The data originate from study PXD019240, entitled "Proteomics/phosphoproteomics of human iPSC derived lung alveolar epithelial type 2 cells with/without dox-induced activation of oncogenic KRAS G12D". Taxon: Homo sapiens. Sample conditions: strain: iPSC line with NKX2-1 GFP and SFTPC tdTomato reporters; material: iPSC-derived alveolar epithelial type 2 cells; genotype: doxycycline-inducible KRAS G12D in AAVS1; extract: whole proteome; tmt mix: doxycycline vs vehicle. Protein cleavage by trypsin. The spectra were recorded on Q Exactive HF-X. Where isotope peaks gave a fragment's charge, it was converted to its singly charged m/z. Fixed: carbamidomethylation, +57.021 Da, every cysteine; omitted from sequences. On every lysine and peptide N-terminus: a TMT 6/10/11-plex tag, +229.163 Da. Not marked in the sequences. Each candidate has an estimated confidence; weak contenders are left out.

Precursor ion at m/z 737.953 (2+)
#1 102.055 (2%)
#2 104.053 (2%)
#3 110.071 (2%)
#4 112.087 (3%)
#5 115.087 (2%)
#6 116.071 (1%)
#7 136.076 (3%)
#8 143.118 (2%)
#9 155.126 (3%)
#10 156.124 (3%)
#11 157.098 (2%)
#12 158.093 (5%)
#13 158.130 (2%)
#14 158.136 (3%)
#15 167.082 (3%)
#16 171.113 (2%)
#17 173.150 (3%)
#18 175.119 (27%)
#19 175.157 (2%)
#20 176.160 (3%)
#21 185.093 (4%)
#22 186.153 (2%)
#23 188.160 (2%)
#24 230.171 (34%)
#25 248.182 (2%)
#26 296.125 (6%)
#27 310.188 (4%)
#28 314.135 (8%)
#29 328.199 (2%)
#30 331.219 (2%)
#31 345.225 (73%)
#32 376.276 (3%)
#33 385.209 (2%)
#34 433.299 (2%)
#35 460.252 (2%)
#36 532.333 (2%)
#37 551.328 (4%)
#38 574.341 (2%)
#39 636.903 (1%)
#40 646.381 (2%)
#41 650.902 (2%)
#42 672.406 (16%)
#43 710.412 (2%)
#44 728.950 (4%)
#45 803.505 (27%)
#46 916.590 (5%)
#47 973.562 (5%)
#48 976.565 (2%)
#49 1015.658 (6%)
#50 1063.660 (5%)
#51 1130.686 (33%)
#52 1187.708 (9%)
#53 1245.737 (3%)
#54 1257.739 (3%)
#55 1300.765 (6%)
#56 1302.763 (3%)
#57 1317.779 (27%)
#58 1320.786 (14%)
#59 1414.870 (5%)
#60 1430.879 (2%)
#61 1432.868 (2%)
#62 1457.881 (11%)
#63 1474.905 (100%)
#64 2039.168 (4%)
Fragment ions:
175.119 → y1+
345.225 → y3+
460.252 → y4+
672.406 → y6+
331.219 → b1+
803.505 → b3+
916.590 → b4+
1015.658 → b5+
1130.686 → b6+
1187.708 → b7+
650.902 → b8++
158.093 → y1-NH3+
328.199 → y3-NH3+
728.950 → prec-H2O++
1474.905 → prec+
143.118 → GL-CO internal
171.113 → GL internal
385.209 → IVN(+0.98)G internal
112.087 → imm. R-NH3
230.171 → intact tag
Best hit: TKDIVN(+0.98)GLR
Reliability: almost certain, 99%
Molecular formula: C59[13C]8H117N15[15N]2O19
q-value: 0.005
Protein: F-actin-capping protein subunit beta (CAPZB, P47756)
Position in protein: 236-244
Organism: Homo sapiens
Precursor neutral mass: 1473.891 Da
Order taken from the database: K2-D3